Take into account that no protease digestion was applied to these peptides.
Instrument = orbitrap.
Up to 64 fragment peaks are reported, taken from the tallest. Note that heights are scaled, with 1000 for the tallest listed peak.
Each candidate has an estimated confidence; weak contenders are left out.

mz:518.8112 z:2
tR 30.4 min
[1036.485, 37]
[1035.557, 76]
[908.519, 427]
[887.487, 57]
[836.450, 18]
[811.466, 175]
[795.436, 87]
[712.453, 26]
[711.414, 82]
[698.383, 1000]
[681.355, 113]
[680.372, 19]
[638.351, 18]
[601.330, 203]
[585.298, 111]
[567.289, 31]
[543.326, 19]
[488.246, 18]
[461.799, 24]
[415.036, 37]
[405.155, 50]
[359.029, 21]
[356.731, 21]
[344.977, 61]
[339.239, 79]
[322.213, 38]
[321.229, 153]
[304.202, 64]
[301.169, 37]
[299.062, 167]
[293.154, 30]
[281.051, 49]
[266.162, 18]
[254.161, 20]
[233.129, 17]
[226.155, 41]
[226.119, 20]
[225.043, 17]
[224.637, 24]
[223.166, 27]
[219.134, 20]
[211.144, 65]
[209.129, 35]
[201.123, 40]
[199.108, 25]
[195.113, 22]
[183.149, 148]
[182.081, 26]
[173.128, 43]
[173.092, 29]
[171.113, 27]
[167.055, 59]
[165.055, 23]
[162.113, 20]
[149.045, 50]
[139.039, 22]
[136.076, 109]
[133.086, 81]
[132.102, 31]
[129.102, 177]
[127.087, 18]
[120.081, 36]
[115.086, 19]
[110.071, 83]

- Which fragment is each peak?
  132.102: y1 +L; 601.330: y5; 301.169: y5²⁺; 698.383: y6 +P; 811.466: y7 +L; 908.519: y8 +P; 226.155: b2 +KP; 339.239: b3 +L; 680.372: y6-H2O; 681.355: y6-NH3; 209.129: b2-NH3; 321.229: b3-H2O; 322.213: b3-NH3; 183.149: int PL-CO; 195.113: int PP; 211.144: int PL; 567.289: int PPSER

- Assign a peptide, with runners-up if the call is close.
  KPLPPSERL [95%]

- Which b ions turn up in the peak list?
  b2 and b3.